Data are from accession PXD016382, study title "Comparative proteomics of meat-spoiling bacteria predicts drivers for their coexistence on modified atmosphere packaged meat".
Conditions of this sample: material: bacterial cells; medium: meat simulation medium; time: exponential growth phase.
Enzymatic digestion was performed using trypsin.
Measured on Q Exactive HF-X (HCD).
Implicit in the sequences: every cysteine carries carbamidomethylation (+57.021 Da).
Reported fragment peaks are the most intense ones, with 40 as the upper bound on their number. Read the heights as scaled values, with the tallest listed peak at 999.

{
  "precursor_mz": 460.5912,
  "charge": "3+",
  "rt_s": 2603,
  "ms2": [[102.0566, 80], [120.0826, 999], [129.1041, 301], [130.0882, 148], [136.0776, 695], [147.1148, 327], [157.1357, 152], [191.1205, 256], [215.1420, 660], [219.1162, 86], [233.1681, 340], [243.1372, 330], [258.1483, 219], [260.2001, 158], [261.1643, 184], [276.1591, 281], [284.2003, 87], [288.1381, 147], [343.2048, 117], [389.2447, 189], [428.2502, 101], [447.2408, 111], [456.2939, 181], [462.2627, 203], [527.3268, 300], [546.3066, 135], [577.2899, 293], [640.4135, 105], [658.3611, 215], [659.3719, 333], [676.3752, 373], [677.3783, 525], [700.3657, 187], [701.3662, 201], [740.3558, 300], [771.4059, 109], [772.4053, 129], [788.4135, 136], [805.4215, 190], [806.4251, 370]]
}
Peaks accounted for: y1 +K (147.1148), y2 +E (276.1591), y4 +SV (462.2627), y5 +D (577.2899), y6 +Y (740.3558), b5 (527.3268), b6 +L (640.4135), y1-18 (129.1041), y1-17 (130.0882), y2-18 (258.1483), a2 (157.1357), KDV internal (343.2048), E immonium (102.0566), Y immonium (136.0776)
Plausible peptides:
1. AIKDVLYDSVEK (0.99)
Chemical formula: C62H102N14O21
Monoisotopic mass: 1378.7344 Da
Error: +12.6 ppm
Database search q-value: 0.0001
Protein's organism: Carnobacterium maltaromaticum
Measured neutral mass: 1378.752 Da
Stretches of unproven order: A1-V5, S9-V10